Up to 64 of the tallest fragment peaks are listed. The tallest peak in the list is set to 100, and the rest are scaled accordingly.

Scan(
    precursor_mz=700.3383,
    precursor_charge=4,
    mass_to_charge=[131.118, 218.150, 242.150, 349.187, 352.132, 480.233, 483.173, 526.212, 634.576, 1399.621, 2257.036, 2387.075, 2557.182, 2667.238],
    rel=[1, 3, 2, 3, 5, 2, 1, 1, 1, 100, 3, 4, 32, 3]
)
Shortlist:
1. LQGLEADC[+57.0215]VRGPDGVC[+57.0215]LSGGRGPQGDK: low
Precursor neutral mass: 2797.324 Da
Assigned peaks:
2557.182: y25
2387.075: y23
2667.238: y26-H2O
242.150: b2

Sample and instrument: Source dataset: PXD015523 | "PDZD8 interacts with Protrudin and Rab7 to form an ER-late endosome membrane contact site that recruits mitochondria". Organism: Homo sapiens. Conditions of this sample: strain: HCT116; material: cells; treatment: DSP crosslinking; extract: immunoprecipitation, on-bead tryptic digest. The proteins had been digested by trypsin. Mass spectrometer: Q Exactive Plus. Fragment peaks have been charge-reduced to 1+ wherever their charge could be determined.